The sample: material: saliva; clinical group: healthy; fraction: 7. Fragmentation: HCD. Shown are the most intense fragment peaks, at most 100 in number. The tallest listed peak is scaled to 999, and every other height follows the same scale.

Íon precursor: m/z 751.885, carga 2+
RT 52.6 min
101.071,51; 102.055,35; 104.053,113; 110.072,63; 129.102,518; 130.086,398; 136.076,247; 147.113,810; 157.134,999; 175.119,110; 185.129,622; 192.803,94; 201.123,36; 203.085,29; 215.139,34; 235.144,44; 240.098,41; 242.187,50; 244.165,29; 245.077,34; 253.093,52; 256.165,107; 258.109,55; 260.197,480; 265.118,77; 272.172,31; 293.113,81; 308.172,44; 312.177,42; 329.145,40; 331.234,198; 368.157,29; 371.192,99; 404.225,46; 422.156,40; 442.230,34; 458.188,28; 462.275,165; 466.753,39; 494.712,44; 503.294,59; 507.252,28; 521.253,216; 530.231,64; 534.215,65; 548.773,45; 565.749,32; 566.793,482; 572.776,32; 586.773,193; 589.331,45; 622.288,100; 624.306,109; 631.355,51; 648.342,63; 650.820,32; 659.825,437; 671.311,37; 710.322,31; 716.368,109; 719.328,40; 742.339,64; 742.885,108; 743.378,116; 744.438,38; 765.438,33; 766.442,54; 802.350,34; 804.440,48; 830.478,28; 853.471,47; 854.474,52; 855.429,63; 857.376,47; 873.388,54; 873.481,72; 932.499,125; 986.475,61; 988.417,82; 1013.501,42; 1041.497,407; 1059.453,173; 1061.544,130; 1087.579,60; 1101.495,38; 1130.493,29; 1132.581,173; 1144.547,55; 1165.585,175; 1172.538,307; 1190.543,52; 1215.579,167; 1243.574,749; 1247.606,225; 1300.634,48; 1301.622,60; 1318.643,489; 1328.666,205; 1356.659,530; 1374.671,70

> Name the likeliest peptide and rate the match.
AIADAEQRGEMALK
Assignment confidence: 0.99

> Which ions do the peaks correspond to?
Q immonium = 101.071, E immonium = 102.055, M immonium = 104.053, y1-H2O = 129.102, y1-NH3 = 130.086, y1 = 147.113, a2 = 157.134, b2 = 185.129, internal MA = 203.085, internal EQ-H2O = 240.098, y2-H2O = 242.187, b3 = 256.165, internal EQ = 258.109, y2 = 260.197, internal AEQ = 329.145, y3 = 331.234, b4 = 371.192, b5 = 442.230, y4 = 462.275, y8²⁺ = 466.753, b10²⁺ = 521.253, y10²⁺ = 566.793, b11²⁺ = 586.773, b12²⁺ = 622.288, y11²⁺ = 624.306, y6 = 648.342, y12-H2O²⁺ = 650.820, y12²⁺ = 659.825, y13²⁺ = 716.368, prec-H2O²⁺ = 742.885, prec-NH3²⁺ = 743.378, y7 = 804.440, b8 = 855.429, y8 = 932.499, a10 = 1013.501, b10 = 1041.497, y9 = 1061.544, y10 = 1132.581, a11 = 1144.547, b11 = 1172.538, a12 = 1215.579, b12 = 1243.574, y11 = 1247.606, y12-H2O = 1300.634, y12-NH3 = 1301.622, y12 = 1318.643, a13 = 1328.666, b13 = 1356.659